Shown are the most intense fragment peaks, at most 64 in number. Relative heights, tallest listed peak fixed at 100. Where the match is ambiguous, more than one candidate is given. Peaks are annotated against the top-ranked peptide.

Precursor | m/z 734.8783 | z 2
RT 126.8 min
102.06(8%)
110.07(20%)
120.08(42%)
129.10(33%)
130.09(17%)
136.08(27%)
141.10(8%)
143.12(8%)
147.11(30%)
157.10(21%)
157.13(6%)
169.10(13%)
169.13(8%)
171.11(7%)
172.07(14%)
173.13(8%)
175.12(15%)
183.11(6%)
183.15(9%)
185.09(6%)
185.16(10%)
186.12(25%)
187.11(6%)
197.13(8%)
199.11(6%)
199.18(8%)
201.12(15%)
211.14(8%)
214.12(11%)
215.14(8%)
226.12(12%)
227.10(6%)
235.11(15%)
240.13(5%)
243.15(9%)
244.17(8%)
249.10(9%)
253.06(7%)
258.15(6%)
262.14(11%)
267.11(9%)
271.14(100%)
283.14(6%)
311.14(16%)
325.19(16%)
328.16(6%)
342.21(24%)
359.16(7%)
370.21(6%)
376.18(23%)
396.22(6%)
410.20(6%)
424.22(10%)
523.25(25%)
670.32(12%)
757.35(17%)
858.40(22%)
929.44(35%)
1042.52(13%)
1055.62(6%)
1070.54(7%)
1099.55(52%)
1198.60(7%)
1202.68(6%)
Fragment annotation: 147.11 -> y1 +K; 262.14 -> y2 +D; 376.18 -> y3 +N; 523.25 -> y4 +F; 670.32 -> y5 +F; 757.35 -> y6 +S; 858.40 -> y7 +T; 929.44 -> y8 +A; 1042.52 -> y9 +L; 1099.55 -> y10 +G; 1198.60 -> y11 +V; 157.10 -> b2 +VG; 271.14 -> b3 +N; 370.21 -> b4 +V; 130.09 -> y1-NH3; 359.16 -> y3-NH3; 410.20 -> b5-NH3; 129.10 -> a2; 243.15 -> a3; 342.21 -> a4; 143.12 -> int GL-CO; 171.11 -> int GL; 172.07 -> int GN; 186.12 -> int NV-CO; 214.12 -> int NV; 235.11 -> int SF; 328.16 -> int GNVG; 120.08 -> Imm-F
Candidates:
1) VGNVGLATSFFNDK [near certain, 99%]
Modified residues: none | Monoisotopic mass: 1467.7358 Da | Error: +4.3 ppm | Explained intensity: 64% | Bond coverage: 12 of 13 | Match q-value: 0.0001 | Protein: ATP-dependent RNA helicase laf-1 (laf-1, D0PV95) | Location: 586-599 | Protein's organism: Caenorhabditis elegans

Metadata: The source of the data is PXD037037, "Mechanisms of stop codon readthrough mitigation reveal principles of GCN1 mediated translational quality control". Organisms in this study: Caenorhabditis elegans and Homo sapiens. Protease used: trypsin. MS2 spectra: HCD, acquired on Q Exactive HF.